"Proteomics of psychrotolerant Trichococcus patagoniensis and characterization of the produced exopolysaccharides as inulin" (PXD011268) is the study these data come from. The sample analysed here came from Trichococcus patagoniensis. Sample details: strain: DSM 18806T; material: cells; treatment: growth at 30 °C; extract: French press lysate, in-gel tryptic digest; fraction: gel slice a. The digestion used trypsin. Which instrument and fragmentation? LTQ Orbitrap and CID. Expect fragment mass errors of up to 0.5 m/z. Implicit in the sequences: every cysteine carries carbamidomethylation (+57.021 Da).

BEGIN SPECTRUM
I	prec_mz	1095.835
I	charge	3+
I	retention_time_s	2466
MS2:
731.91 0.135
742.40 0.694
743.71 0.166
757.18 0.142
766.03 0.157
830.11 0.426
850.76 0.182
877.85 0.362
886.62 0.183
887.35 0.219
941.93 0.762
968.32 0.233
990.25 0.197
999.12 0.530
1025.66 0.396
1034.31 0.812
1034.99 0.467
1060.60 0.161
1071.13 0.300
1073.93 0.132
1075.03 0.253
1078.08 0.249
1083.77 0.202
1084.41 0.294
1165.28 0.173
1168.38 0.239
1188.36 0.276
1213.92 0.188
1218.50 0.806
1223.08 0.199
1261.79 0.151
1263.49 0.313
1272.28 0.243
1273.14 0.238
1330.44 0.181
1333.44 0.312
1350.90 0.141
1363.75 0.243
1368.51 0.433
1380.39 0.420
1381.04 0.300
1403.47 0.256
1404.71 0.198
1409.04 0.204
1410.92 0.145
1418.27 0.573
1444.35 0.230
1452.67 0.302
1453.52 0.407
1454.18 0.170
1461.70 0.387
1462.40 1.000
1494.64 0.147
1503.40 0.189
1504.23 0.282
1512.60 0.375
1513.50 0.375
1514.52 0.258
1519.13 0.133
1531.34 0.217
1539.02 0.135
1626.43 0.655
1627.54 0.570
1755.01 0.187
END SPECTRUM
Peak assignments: {"742.40": "y6", "1071.13": "y9 +DDV", "1218.50": "y10 +F", "1403.47": "y12 +NA", "1531.34": "y13 +Q", "830.11": "y14^2 +Q", "887.35": "y15^2 +L", "968.32": "y16^2 +Y", "1168.38": "y19^2 +RED", "1368.51": "y23^2", "1418.27": "y24^2 +V", "1453.52": "y25^2 +A", "1519.13": "y26^2 +M", "757.18": "b13^2", "1626.43": "b14 +L", "877.85": "b15^2 +Q", "941.93": "b16^2 +Q", "999.12": "b17^2 +N", "1034.31": "b18^2 +A", "1165.28": "b20^2 +FD", "1223.08": "b21^2 +D", "1330.44": "b23^2 +VD", "1380.39": "b24^2 +T", "1462.40": "b25^2 +Y", "1512.60": "b26^2 +T", "1213.92": "b21-H2O^2", "1263.49": "b22-H2O^2", "1025.66": "y17^2 or b18-H2O^2", "1272.28": "b22^2 or y11-NH3", "1333.44": "y22^2 or b12-NH3", "1627.54": "b14 13C"}
Best hit: M(ox)TMAVAESLREDYLQQNAFDDVDTYTSR (prob. 70%) / MTM(ox)AVAESLREDYLQQNAFDDVDTYTSR (prob. 30%)
The peaks do not settle the modification site.
Source protein: V-type ATP synthase alpha chain (atpA, A0A2T5IRF4)